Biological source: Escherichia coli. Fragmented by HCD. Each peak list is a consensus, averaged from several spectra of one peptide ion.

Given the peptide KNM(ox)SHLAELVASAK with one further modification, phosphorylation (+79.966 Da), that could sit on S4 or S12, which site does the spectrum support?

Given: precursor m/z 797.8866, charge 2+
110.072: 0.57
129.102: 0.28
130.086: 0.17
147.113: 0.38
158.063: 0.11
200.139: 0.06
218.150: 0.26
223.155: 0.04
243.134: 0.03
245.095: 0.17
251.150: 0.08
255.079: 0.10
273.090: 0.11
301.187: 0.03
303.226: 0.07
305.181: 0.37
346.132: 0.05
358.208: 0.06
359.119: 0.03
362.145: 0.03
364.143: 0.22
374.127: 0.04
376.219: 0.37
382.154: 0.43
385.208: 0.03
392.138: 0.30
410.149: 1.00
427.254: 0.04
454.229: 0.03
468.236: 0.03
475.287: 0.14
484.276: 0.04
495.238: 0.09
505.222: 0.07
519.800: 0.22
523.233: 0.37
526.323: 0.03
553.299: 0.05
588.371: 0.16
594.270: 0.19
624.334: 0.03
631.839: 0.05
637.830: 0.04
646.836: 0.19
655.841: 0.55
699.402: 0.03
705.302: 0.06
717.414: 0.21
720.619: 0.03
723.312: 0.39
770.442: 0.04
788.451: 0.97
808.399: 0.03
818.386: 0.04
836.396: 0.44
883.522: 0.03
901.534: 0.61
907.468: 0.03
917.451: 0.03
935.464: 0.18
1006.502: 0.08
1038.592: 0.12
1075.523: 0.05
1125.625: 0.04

Position of the modification: S4. Written out: KNM(ox)S(ph)HLAELVASAK. Putting the modification on S4 matches y3 at 305.181, y8 at 788.451 and y9 at 901.534; putting it on S12 does not.

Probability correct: 99%
Labelled peaks: y8 788.451 | y9 901.534 | Imm-H 110.072 | y1 147.113 | y3 305.181 | y4 376.219 | y1-H2O 129.102 | y2 218.150 | y10^2+ 519.800 | y7 717.414 | y1-NH3 130.086 | y6 588.371 | y5 475.287 | y10 1038.592 | int HL 251.150 | y2-H2O 200.139 | y4-H2O 358.208 | y8-H2O 770.442 | int HL-CO 223.155 | int LAEL 427.254 | y9-H2O 883.522 | int EL 243.134 | y7-H2O 699.402